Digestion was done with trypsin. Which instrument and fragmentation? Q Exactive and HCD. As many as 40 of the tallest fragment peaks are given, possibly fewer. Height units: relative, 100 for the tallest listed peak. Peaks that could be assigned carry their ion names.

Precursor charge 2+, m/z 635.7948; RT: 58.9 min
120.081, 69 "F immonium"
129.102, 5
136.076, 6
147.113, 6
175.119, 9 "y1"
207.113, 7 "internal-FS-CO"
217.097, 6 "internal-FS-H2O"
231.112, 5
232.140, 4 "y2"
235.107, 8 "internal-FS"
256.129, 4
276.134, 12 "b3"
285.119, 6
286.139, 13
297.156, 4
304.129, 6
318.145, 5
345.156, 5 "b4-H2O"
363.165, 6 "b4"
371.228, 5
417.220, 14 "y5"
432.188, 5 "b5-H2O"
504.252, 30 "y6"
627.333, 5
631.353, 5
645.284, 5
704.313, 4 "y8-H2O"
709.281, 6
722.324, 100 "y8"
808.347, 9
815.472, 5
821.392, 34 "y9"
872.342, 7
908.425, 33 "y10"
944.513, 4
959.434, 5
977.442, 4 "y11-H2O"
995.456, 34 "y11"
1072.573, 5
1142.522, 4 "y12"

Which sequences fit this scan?
GAFSSVSMSGGAGR
Confidence: very strong, 99%

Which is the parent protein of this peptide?
Keratin, type II cytoskeletal 4 (KRT4, P19013), residues 28 to 41.

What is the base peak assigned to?
You are looking at y8 at m/z 722.324, which corresponds to the last 8 residues (SMSGGAGR), charge 1+.

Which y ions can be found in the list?
y1, y2, y5, y6, y8, y9, y10, y11 and y12.

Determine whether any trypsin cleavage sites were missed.
No.